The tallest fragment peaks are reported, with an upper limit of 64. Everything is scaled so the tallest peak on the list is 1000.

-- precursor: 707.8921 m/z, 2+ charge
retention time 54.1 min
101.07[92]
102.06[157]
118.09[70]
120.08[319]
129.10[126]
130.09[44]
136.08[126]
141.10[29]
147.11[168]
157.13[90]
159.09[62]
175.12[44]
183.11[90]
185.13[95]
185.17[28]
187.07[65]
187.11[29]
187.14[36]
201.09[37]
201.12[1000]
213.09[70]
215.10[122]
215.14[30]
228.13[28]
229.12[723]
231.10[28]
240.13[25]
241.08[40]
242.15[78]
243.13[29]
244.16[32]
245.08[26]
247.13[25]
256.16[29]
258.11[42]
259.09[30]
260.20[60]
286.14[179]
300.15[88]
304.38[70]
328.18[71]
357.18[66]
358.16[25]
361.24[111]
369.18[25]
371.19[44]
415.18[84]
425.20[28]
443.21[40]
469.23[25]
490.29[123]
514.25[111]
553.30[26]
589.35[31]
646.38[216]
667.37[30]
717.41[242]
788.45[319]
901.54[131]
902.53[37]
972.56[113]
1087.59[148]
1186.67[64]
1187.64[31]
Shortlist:
1. DIVDALAAGVETLK (99%)
Modified residues: none
Molecular formula: C62H107N15O22
Calculated monoisotopic mass: 1413.7715 Da
Bonds covered: 12 of 13
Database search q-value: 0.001
Precursor neutral mass: 1413.770 Da
Residues the ladder does not order: D1-I2
Labelled peaks: immonium E (102.06), y1-H2O (129.10), y1-NH3 (130.09), y1 (147.11), int(AL-CO) (157.13), int(AL) (185.13), int(DA) (187.07), int(VD-CO) (187.11), int(TL-CO) (187.14), a2 (201.12), int(ET-H2O) (213.09), int(VD) (215.10), int(TL) (215.14), b2 (229.12), int(ET) (231.10), int(ALA) (256.16), y2 (260.20), int(VDA) (286.14), int(DAL) (300.15), b3 (328.18), int(AGVE) (357.18), y3 (361.24), int(DALA) (371.19), b4-H2O (425.20), b4 (443.21), y4 (490.29), b5 (514.25), y5 (589.35), y6 (646.38), y7 (717.41), y8 (788.45), y9 (901.54), y10 (972.56), y11 (1087.59), y12 (1186.67)

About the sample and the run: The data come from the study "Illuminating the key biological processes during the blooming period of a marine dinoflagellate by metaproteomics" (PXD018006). The analysed material came from Prorocentrum donghaiense. Metaproteomic comparison of field-collected cells of the bloom-forming marine dinoflagellate Prorocentrum donghaiense at non-bloom, mid-bloom and late-bloom stages, asking how high biomass growth is sustained under low CO2 and inorganic nutrients. The deposited runs appear to be high-pH fractions of peptide samples. Conditions of this sample: material: cells (field phytoplankton); setting: coastal sea, dinoflagellate bloom area; extract: tryptic peptides, high-pH reversed-phase fraction. The enzyme used for digestion was trypsin. Instrument: Q Exactive HF; fragmentation: HCD.